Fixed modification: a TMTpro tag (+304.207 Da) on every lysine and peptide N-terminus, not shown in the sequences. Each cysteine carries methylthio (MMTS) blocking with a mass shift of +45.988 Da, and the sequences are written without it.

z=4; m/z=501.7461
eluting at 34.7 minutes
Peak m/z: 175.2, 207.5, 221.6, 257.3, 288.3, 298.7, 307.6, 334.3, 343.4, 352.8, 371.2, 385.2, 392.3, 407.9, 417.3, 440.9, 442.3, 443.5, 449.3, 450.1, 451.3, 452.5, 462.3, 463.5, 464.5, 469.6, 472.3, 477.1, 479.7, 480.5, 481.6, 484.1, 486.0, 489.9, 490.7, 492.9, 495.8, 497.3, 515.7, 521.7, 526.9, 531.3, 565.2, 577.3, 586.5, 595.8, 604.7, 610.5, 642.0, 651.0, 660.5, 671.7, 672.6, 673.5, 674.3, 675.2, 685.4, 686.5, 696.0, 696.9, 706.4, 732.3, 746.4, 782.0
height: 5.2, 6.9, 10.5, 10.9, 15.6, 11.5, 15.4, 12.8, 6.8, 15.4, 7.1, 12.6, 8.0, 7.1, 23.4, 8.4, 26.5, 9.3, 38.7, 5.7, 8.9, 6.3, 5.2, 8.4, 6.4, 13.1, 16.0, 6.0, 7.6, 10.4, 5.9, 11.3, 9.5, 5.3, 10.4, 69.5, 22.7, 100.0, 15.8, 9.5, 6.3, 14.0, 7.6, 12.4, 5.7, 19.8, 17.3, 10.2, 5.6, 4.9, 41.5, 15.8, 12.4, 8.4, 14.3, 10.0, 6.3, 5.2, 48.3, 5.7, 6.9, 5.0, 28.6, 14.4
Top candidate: HATAEEVEEEERDR (almost certain, 99%)
Elemental formula: C75[13C]7H131N23[15N]2O33
Calculated mass: 2002.9517 Da
Bonds covered: 10 of 13
From protein: Ribosome biogenesis protein BRX1 homolog (BRIX1, Q8TDN6)
Residues: 33-46
Taxon: Homo sapiens
Precursor neutral mass: 2002.955 Da
What each peak is: y1 175.2 | b1(2+) 221.6 | b2(2+) 257.3 | y4(2+) 288.3 | b4(2+) 343.4 | y5(2+) 352.8 | b5(2+) 407.9 | y6(2+) 417.3 | b1 442.3 | b6(2+) 472.3 | precursor-H2O(4+) 497.3 | b7(2+) or y13(3+) 521.7 | y8(2+) 531.3 | y9(2+) 595.8 | b9(2+) 651.0 | y10(2+) 660.5 | b4 685.4 | y11(2+) 696.0 | y12(2+) 746.4 | y13(2+) 782.0

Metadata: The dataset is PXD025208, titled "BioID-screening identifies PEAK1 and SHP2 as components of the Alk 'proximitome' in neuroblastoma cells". Sample origin: Homo sapiens. Recorded for this sample: strain: neuroblastoma cell line expressing inducible ALK-BirA*; material: cells; extract: streptavidin pull-down of biotinylated proteins. The protease here was trypsin. MS2 spectra: CID, acquired on Orbitrap Fusion Lumos. Fragment m/z values are accurate only to about 0.5.